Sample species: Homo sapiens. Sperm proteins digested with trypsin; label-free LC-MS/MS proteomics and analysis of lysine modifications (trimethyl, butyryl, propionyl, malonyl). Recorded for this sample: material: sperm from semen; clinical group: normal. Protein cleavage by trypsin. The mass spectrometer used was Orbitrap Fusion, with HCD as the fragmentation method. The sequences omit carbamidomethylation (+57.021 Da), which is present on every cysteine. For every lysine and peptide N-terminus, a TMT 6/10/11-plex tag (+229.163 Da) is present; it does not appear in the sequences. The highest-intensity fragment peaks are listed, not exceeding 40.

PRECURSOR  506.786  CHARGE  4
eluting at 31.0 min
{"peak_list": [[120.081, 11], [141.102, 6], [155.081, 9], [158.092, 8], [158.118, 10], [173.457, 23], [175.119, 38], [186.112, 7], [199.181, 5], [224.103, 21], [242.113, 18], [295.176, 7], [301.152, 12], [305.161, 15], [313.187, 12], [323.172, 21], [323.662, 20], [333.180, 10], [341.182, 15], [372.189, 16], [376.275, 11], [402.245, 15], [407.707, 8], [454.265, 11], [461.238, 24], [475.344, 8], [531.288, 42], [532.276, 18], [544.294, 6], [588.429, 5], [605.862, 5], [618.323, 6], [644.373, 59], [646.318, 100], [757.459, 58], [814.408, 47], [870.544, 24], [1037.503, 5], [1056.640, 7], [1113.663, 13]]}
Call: ACANPAPGSVILLENLR, confident
Bonds covered: 12 of 16; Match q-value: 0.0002; Organism: Homo sapiens; Observed mass: 2023.115 Da
Interpreted peaks:
- 155.081: internal PG
- 158.092: y1-NH3
- 175.119: y1
- 224.103: internal PGS-H2O
- 242.113: internal PGS
- 323.172: internal PAPG
- 341.182: internal PGSV
- 402.245: y3
- 454.265: internal PGSVI
- 461.238: b2
- 531.288: y4
- 532.276: b3
- 605.862: y11^2
- 618.323: a4
- 644.373: y5
- 646.318: b4
- 757.459: y6
- 814.408: b6
- 870.544: y7
- 1037.503: b9-H2O
- 1056.640: y9
- 1113.663: y10